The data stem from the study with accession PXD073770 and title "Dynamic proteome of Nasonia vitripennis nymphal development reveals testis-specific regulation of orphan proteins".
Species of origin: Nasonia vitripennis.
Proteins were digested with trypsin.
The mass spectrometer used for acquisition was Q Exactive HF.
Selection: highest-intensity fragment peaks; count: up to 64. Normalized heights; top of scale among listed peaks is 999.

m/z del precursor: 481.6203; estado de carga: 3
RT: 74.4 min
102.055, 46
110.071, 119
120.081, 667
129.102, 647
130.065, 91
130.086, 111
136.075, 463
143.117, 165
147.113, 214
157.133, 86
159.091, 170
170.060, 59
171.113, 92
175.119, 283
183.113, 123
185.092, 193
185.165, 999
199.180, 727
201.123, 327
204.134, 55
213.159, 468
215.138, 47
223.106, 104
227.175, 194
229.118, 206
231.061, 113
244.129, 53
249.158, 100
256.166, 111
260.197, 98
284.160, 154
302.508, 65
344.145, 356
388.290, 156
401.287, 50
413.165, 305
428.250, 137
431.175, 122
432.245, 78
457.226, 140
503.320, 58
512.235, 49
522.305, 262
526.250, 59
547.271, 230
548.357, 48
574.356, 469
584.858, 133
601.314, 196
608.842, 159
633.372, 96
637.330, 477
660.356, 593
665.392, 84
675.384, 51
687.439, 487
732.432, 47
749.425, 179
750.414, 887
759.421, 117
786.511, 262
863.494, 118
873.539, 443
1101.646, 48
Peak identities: y1 +K 147.113 | y2 +L 260.197 | y3 +K 388.290 | y4 +D 503.320 | y5 +A 574.356 | y6 +I 687.439 | y7 +V 786.511 | y8 +S 873.539 | y10 +DL 1101.646 | y11 2+ +D 608.842 | y12 2+ +I 665.392 | b2 +II 227.175 | b4 +DD 457.226 | y1-H2O 129.102 | y1-NH3 130.086 | a2 199.180 | int(IDD) 344.145 | int(IADK) 428.250 | int(DDLS) 431.175
Putative peptide: IIDDLSVIADKLK
Confidence in the match: 99%
Mods: none
Formula: C65H115N15O21
Theoretical neutral mass: 1441.8392 Da
Mass error: -0.1 ppm
Bond coverage: 12 of 12
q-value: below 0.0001
Residues the ladder does not order: none